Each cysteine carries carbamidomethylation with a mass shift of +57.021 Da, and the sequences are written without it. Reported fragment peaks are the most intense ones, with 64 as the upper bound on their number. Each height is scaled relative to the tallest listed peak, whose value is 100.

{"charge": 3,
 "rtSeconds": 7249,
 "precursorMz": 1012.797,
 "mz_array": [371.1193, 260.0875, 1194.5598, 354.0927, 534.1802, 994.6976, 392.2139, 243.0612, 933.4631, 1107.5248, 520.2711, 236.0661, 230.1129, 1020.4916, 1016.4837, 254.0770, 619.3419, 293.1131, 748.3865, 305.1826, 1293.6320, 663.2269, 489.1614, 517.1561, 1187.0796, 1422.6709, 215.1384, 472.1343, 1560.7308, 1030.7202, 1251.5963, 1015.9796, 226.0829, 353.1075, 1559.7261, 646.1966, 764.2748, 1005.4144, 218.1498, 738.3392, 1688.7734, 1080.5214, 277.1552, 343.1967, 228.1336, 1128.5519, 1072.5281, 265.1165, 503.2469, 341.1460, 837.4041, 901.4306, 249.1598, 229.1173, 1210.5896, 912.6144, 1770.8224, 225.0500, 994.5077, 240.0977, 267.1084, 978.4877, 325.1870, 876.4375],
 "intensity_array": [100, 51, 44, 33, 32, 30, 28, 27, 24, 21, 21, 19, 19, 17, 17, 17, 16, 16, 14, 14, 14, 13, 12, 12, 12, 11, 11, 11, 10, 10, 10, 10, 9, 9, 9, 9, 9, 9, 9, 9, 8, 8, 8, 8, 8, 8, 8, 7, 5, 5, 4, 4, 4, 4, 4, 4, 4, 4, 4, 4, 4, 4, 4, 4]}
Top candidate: ENQYETQITQIEHEVSSSGQEVQSSAK
Estimated probability: 0.90
Chemical formula: C125H198N36O52; Explained intensity: 39%; Cleavages seen: 20 of 26; Cleavage: one end was not made by the enzyme; Stretches of unproven order: E1-Y4, T6-Q7, T9-Q10, A26-K27
Peak identities: y2 at 218.1498, b2-H2O at 226.0829, y3 at 305.1826, int TQI-H2O at 325.1870, int TQI at 343.1967, y4 at 392.2139, y5-NH3 at 503.2469, y5 at 520.2711, y6 at 619.3419, y7 at 748.3865, y8 at 876.4375, y17 2+ at 901.4306, y9 at 933.4631, y19 2+ at 1015.9796, y19 2+ isotope at 1016.4837, y10 at 1020.4916, y20 2+ at 1072.5281, y11 at 1107.5248, y22 2+ at 1187.0796, y12 at 1194.5598, y23 2+ at 1251.5963, y13 at 1293.6320, y14 at 1422.6709, y15 at 1559.7261, y15 isotope at 1560.7308, y16 at 1688.7734

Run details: Experimental condition: material: archaeological vase residue (pulverized pottery); extract: SDS digest with trypsin (S-Trap). Protein cleavage by trypsin. For these measurements the instrument was Q Exactive Plus and fragmentation was done by HCD.